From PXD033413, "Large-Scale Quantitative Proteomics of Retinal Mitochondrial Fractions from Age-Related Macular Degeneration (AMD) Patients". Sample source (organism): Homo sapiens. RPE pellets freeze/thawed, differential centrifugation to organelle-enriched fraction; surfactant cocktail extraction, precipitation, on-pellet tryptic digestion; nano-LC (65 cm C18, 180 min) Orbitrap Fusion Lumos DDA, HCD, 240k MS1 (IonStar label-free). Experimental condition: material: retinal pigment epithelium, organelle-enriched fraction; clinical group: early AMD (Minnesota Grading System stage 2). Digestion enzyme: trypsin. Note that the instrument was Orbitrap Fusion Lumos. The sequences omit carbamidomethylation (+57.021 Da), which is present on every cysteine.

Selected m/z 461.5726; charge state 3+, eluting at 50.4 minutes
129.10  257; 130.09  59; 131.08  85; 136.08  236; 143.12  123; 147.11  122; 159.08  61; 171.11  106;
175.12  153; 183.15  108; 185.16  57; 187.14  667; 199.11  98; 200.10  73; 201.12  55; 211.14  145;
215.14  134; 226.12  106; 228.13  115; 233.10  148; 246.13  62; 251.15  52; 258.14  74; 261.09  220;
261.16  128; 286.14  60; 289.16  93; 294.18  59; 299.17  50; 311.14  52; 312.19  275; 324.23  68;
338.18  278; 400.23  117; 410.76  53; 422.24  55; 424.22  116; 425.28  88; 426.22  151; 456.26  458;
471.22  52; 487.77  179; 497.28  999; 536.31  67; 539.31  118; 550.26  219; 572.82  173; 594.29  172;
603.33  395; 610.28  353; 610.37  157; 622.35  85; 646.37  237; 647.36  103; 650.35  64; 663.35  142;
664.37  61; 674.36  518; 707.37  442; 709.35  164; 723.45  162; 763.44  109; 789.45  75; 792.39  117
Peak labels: 147.11 [y1 +K] | 261.16 [y2 +N] | 131.08 [y2(2+)] | 424.22 [y3 +Y] | 610.28 [y5 +GE] | 709.35 [y6 +V] | 456.26 [b4] | 603.33 [b5 +F] | 674.36 [b6 +A] | 129.10 [y1-18] | 130.09 [y1-17] | 646.37 [a6] | 228.13 [internal AVG] | 286.14 [internal VGE] | 136.08 [imm(Y)]
Peptide call: RALDFAVGEYNK - 0.99
Calculated mass: 1381.6990 Da
Intensity explained: 31%
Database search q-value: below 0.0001
Protein: Cystatin-C (CST3, P01034)
Residues: 51-62
Taxon: Homo sapiens
Observed mass: 1381.696 Da
Order not shown by the fragments: R1-D4, G8-E9
Probably mixed in: TPLLPGAPR, charge 2, m/z 461.28; its peaks: 175.12 [y1] | 199.11 [b2] | 312.19 [b3] | 400.23 [y4] | 425.28 [b4] | 497.28 [y5] | 610.37 [y6] | 723.45 [y7]